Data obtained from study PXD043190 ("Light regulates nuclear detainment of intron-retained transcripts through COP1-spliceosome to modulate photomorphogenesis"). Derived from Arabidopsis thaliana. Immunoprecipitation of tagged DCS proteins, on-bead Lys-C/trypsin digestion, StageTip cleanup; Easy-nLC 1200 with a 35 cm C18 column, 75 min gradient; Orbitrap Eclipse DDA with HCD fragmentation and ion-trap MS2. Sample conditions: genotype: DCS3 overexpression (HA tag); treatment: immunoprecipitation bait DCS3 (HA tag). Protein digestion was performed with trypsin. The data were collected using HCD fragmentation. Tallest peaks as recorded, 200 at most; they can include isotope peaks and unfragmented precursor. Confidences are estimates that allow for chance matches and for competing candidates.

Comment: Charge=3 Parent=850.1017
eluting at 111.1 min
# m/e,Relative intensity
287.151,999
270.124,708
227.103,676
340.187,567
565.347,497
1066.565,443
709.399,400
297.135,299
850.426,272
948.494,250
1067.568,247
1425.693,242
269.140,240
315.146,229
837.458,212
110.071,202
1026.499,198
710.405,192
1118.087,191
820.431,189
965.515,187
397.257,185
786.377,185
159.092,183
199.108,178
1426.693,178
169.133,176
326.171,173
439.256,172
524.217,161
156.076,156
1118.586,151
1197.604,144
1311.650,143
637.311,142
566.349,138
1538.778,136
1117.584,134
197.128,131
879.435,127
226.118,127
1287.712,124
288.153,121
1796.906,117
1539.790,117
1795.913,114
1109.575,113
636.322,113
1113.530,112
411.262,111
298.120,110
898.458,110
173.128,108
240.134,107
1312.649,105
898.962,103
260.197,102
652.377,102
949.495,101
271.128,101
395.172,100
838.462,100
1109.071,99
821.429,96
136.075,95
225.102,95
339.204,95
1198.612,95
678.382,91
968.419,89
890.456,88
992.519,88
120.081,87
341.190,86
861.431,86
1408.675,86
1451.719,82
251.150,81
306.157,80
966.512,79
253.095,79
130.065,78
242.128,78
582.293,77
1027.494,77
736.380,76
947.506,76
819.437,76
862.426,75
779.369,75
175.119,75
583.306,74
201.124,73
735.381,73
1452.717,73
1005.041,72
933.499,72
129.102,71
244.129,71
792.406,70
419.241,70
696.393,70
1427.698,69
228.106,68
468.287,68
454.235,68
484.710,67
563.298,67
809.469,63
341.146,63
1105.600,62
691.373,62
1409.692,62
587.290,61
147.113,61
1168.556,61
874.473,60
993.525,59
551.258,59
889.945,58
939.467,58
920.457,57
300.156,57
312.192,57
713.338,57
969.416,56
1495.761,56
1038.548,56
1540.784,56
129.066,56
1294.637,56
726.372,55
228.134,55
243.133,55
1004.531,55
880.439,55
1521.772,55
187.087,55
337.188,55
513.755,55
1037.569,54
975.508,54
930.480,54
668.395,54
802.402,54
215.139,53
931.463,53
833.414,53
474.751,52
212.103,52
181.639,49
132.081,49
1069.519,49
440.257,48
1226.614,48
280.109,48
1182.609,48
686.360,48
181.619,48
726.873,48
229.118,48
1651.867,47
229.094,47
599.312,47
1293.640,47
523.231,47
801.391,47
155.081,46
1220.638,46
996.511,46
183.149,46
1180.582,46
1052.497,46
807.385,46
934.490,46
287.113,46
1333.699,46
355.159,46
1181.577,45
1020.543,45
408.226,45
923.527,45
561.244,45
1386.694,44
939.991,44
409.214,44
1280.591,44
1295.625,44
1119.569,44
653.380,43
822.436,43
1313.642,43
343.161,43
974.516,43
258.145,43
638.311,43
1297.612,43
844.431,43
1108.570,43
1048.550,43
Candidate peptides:
- QWPELVGSLLNNMTQQGSPAHLK 99%
Mods: none
Formula: C112H178N32O34S
Calculated monoisotopic mass: 2547.2904 Da
Explained intensity: 62%
Cleavages seen: 17 of 22
Labelled peaks: y1 (147.113); y2 (260.197); y3 (397.257); y5 (565.347); y6 (652.377); y7 (709.399); y8 (837.458); y9 (965.515); y10 (1066.565); y11 (1197.604); y11^2 (599.312); y12 (1311.650); y13 (1425.693); y14 (1538.778); y15 (1651.867); y17 (1795.913); y17^2 (898.458); y19^2 (1004.531); y21^2 (1117.584); b2 (315.146); y1-H2O (129.102); y8-NH3 (820.431); y9-H2O (947.506); y9-NH3 (948.494); y9-NH3^2 (474.751); y10-H2O (1048.550); y11-NH3 (1180.582); y12-H2O (1293.640); y13-NH3 (1408.675); y16-NH3^2 (861.431); y17-NH3^2 (889.945); y21-H2O^2 (1108.570); y21-NH3^2 (1109.071); b2-H2O (297.135); b2-NH3 (298.120); b3-NH3 (395.172); b4-H2O (523.231); b4-NH3 (524.217); b6-H2O (735.381); b7-H2O (792.406); b8-H2O (879.435); b9-H2O (992.519); b10-H2O (1105.600); b11-NH3 (1220.638); b12-H2O (1333.699); a2 (287.151); parent-NH3^3 (844.431); internal SL-CO (173.128); internal PE-CO (199.108); internal SL (201.124); internal EL-CO (215.139); internal VGS-H2O (226.118); internal PE (227.103); internal LN (228.134); internal NN (229.094); internal GSL-H2O (240.134); internal EL (243.133); internal VGS (244.129); internal HL (251.150); internal GSL (258.145); internal PAH (306.157); internal PEL (340.187); internal PAHL (419.241); internal PELV (439.256); internal PELVGS (583.306); H immonium (110.071); W immonium (159.092); internal PE M+1 (228.106); a2 M+1 (288.153); internal PEL M+1 (341.190); internal PELV M+1 (440.257); y5 M+1 (566.349); y6 M+1 (653.380); y7 M+1 (710.405); y8-NH3 M+1 (821.429); y8-NH3 M+2 (822.436); y8 M+1 (838.462); b8-H2O M+1 (880.439); y17^2 M+1 (898.962); y9-NH3 M+1 (949.495); y9 M+1 (966.512); b9-H2O M+1 (993.525); y19^2 M+1 (1005.041); y10 M+1 (1067.568); y21-NH3^2 M+1 (1109.575); y21^2 M+1 (1118.087); y21^2 M+2 (1118.586); y11-NH3 M+1 (1181.577); y11 M+1 (1198.612); y12-H2O M+1 (1294.637); y12 M+1 (1312.649); y12 M+2 (1313.642); y13 M+1 (1426.693); y13 M+2 (1427.698); y14 M+1 (1539.790); y14 M+2 (1540.784); y17 M+1 (1796.906)